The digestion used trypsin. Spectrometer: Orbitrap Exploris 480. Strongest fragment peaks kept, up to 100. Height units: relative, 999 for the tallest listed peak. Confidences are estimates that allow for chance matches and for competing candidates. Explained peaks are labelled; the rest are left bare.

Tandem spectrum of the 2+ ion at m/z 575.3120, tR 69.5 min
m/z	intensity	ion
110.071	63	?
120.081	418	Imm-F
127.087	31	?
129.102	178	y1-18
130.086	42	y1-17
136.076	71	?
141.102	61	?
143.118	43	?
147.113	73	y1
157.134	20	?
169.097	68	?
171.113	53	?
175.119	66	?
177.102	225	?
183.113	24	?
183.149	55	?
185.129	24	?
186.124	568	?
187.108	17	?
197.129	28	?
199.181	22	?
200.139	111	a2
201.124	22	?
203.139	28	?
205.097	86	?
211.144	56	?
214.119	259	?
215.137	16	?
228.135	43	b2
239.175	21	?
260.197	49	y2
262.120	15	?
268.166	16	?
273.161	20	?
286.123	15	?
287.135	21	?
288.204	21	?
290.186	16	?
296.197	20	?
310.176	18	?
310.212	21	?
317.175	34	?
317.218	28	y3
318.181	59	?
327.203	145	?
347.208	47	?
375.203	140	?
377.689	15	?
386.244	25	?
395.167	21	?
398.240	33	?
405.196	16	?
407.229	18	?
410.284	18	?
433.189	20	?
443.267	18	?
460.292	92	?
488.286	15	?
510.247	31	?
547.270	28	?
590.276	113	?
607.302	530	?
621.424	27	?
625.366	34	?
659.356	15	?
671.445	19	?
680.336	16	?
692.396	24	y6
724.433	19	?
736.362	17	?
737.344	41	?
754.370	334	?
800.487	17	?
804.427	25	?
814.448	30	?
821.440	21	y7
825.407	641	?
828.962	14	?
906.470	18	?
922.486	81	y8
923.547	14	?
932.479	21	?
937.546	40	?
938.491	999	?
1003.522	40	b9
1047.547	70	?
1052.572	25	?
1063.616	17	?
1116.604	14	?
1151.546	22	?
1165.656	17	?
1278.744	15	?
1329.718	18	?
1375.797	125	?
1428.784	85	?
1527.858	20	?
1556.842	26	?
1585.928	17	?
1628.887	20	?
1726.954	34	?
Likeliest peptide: NLTEFLDGLK (strong)
PTMs: none
Precursor error: +1.5 ppm
Share of listed intensity explained: 15%
Cleavages seen: 6 of 9
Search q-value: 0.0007